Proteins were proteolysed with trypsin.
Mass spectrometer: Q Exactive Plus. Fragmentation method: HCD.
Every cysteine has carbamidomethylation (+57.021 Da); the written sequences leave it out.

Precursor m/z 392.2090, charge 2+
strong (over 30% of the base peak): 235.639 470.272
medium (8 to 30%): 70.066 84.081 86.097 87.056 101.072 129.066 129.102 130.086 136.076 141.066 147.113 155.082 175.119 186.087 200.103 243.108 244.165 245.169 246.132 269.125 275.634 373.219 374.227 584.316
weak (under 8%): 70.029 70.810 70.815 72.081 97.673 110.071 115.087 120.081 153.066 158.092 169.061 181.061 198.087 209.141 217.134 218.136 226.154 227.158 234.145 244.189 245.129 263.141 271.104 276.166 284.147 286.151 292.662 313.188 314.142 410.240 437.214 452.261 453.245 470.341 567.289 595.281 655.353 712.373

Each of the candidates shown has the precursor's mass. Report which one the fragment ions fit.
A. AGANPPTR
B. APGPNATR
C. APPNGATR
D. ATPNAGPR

Which one? A, AGANPPTR.

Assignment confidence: 99%
Assigned peaks: {"70.066": "immonium P", "87.056": "immonium N", "101.072": "a2", "129.066": "b2", "158.092": "y1-NH3", "175.119": "y1", "186.087": "internal AN", "200.103": "b3", "235.639": "y4^2+", "243.108": "internal GAN", "276.166": "y2", "284.147": "y5-NH3^2+", "286.151": "a4", "292.662": "y5^2+", "314.142": "b4", "373.219": "y3", "452.261": "y4-H2O", "453.245": "y4-NH3", "470.272": "y4", "567.289": "y5-NH3", "584.316": "y5", "655.353": "y6", "712.373": "y7"}